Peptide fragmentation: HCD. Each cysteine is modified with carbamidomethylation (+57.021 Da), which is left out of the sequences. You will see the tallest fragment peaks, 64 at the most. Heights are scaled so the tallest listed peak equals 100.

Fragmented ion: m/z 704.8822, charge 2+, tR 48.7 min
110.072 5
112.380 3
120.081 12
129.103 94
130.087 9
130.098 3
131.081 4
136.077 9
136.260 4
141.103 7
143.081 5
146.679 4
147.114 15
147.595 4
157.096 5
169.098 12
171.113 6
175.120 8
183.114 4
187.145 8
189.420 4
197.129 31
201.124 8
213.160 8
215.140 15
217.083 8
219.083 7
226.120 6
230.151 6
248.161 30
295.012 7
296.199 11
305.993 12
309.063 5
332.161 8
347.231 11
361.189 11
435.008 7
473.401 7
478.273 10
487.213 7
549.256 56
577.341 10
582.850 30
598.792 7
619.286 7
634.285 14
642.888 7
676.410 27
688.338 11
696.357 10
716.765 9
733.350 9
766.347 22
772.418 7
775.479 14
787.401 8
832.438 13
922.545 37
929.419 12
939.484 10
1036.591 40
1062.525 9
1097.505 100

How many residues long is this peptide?
A total of 12 residues.

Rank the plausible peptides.
DEKNFVVVMVTK (confident)

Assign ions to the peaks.
120.081 → imm. F
129.103 → y1-H2O
130.087 → y1-NH3
147.114 → y1
217.083 → a2
230.151 → y2-H2O
248.161 → y2
347.231 → y3
361.189 → int(NFV)
478.273 → y4
487.213 → b4
577.341 → y5
582.850 → y10 2+
634.285 → b5
676.410 → y6
733.350 → b6
775.479 → y7
922.545 → y8
1036.591 → y9
1062.525 → b9

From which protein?
UV excision repair protein RAD23 homolog A (RAD23A, P54725), residues 67 to 78; the same sequence is also encoded elsewhere (other genes: 1).